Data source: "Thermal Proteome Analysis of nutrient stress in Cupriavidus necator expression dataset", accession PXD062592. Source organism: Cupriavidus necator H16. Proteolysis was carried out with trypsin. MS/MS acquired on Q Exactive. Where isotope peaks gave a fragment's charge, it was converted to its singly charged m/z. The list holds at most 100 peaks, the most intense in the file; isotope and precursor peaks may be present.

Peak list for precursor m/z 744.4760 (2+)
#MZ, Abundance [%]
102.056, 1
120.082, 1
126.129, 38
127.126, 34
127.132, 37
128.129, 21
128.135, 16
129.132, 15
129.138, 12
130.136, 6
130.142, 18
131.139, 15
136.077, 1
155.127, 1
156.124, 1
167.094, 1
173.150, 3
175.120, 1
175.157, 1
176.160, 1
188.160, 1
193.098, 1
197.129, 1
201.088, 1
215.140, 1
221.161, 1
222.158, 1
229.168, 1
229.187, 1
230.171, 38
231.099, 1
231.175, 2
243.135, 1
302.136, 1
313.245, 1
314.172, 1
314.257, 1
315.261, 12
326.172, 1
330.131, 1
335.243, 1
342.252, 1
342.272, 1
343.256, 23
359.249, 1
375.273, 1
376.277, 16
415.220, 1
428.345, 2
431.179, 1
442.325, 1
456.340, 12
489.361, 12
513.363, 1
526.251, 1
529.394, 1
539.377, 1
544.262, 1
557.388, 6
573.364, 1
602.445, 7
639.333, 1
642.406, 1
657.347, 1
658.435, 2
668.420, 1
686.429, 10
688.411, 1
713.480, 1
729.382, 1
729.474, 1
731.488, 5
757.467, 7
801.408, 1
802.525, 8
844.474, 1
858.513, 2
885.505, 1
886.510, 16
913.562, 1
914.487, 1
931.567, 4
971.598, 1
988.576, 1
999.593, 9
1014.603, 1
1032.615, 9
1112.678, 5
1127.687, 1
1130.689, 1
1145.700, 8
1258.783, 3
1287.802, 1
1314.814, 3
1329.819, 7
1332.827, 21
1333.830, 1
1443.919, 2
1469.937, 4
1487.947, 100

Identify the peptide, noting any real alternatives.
{"[TMT6plex]-LLTEAEILK[TMT6plex]": "firm, 99%"}

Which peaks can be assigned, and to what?
376.277 y1, 489.361 y2, 602.445 y3, 731.488 y4, 802.525 y5, 931.567 y6, 1032.615 y7, 1145.700 y8, 343.256 b1, 456.340 b2, 557.388 b3, 686.429 b4, 757.467 b5, 886.510 b6, 999.593 b7, 1112.678 b8, 359.249 y1-NH3, 713.480 y4-H2O, 913.562 y6-H2O, 1014.603 y7-H2O, 1127.687 y8-H2O, 539.377 b3-H2O, 668.420 b4-H2O, 315.261 a1, 428.345 a2, 529.394 a3, 658.435 a4, 729.474 a5, 858.513 a6, 971.598 a7, 1487.947 precursor, 197.129 internal LT-H2O, 201.088 internal EA, 215.140 internal LT, 231.099 internal TE, 243.135 internal EI, 302.136 internal TEA, 314.172 internal AEI, 330.131 internal EAE, 415.220 internal LTEA, 431.179 internal TEAE, 102.056 Imm-E, 230.171 intact tag, 126.129 reporter ion, 127.126 reporter ion, 127.132 reporter ion, 128.129 reporter ion, 128.135 reporter ion, 129.132 reporter ion, 129.138 reporter ion, 130.136 reporter ion, 130.142 reporter ion, 131.139 reporter ion, 231.175 intact tag M+1

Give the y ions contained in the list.
y1, y2, y3, y4, y5, y6, y7 and y8.